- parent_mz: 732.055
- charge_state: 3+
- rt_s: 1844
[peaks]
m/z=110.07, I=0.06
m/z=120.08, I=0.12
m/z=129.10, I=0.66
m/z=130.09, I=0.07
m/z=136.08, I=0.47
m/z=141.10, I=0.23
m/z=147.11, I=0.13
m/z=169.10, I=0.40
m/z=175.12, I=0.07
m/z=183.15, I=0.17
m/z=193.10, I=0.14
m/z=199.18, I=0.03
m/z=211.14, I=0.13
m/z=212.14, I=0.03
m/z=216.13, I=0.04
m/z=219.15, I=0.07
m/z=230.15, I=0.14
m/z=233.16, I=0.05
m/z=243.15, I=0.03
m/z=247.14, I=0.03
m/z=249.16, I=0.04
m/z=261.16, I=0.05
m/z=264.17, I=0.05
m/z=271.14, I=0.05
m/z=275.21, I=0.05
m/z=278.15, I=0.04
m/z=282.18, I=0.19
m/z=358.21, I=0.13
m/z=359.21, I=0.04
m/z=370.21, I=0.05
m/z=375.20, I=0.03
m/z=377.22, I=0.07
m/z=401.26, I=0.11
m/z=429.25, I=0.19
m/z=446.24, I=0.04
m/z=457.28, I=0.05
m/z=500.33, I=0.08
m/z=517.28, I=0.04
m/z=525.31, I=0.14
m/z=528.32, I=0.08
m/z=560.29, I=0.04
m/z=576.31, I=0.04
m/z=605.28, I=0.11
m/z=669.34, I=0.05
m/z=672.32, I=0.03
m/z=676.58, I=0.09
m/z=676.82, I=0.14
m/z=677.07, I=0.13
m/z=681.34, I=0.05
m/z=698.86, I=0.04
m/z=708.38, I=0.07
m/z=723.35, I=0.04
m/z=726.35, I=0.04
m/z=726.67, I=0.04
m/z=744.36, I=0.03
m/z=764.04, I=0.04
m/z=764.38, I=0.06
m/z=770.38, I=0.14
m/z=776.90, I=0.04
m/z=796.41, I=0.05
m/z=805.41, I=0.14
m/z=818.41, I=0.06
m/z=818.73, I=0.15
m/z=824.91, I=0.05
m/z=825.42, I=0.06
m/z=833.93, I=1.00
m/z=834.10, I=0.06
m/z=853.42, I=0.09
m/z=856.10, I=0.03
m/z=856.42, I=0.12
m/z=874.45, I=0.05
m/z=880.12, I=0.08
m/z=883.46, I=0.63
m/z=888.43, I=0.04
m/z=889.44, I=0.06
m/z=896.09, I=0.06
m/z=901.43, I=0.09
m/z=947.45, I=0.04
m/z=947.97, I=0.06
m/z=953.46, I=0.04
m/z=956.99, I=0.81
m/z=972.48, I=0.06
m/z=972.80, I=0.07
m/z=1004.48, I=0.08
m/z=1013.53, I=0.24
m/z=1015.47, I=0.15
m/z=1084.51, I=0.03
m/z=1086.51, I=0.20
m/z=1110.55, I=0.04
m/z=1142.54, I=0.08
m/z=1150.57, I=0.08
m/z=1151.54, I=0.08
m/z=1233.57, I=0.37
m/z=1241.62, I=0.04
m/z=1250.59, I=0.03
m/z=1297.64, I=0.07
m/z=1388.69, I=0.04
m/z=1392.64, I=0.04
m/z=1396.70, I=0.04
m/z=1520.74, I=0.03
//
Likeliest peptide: APIFVGGGVVFGPRPCDYSKK
Posterior probability: 99%
Alternative assignments: none found
PTMs: none
Calculated monoisotopic mass: 2193.1405 Da
Bond coverage: 13 of 20
Protein: Large ribosomal subunit protein uL4 (rplD, B2UMT9)
Position in protein: 75-95
Annotation:
147.11 → y1
275.21 → y2
525.31 → y4
1150.57 → y10
1297.64 → y11
1396.70 → y12
698.86 → y12^2
776.90 → y14^2
805.41 → y15^2
833.93 → y16^2
883.46 → y17^2
956.99 → y18^2
1013.53 → y19^2
708.38 → y20^3
169.10 → b2
282.18 → b3
429.25 → b4
528.32 → b5
129.10 → y1-H2O
130.09 → y1-NH3
796.41 → y15-H2O^2
874.45 → y17-H2O^2
264.17 → b3-H2O
141.10 → a2
401.26 → a4
500.33 → a5
183.15 → internal-PI-CO
211.14 → internal-PI
216.13 → internal-SK
219.15 → internal-FV-CO
233.16 → internal-IF-CO
247.14 → internal-FV
261.16 → internal-IF
271.14 → internal-VGGG
358.21 → internal-PIF
457.28 → internal-PIFV
120.08 → immonium F
136.08 → immonium Y
Probably mixed in: TKFANMTFEAFR/2 at m/z 731.86, with y1 175.12, b2 230.15, b3 377.22, y5 669.34, y6 770.38, y7 901.43, y8 1015.47, y9 1086.51, y10 1233.57

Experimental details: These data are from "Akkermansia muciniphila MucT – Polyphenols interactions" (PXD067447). Sample: Akkermansia muciniphila ATCC BAA-835. Sample conditions: strain: MucT (ATCC BAA-835); material: cells; medium: basal medium; treatment: vehicle control; time: 21 h. Digested with trypsin. Fragmentation: HCD; instrument: Orbitrap Exploris 480.